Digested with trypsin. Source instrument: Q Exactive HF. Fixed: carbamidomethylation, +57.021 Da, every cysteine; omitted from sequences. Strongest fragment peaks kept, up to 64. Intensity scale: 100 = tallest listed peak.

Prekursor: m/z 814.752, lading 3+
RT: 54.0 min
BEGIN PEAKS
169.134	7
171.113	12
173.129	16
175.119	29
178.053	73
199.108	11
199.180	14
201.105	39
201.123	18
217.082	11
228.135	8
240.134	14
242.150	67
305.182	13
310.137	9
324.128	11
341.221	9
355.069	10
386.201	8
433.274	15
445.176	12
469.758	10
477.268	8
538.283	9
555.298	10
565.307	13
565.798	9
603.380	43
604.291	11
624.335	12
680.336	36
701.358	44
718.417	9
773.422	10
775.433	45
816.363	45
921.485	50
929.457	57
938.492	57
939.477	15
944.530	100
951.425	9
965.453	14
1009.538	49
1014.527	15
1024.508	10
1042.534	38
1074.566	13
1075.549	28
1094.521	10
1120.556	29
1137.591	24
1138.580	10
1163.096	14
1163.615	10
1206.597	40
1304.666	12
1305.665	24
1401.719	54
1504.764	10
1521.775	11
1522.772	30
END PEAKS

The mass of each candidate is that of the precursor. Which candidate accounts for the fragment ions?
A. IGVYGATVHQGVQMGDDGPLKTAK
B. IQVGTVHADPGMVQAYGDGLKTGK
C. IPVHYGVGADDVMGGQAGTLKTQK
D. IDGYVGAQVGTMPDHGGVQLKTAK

IQVGTVHADPGMVQAYGDGLKTGK, choice B.

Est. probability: 99%
What each peak is: 242.150: b2, 305.182: y3, 324.128: internal HAD, 341.221: b3, 433.274: y4, 469.758: y9(2+), 538.283: b11(2+), 603.380: y6, 718.417: y7, 775.433: y8, 921.485: b9, 938.492: y9, 1009.538: y10, 1042.534: y21-H2O(2+), 1075.549: b11, 1120.556: y11-NH3, 1137.591: y11, 1206.597: b12, 1305.665: b13, 1504.764: b15, 1521.775: y15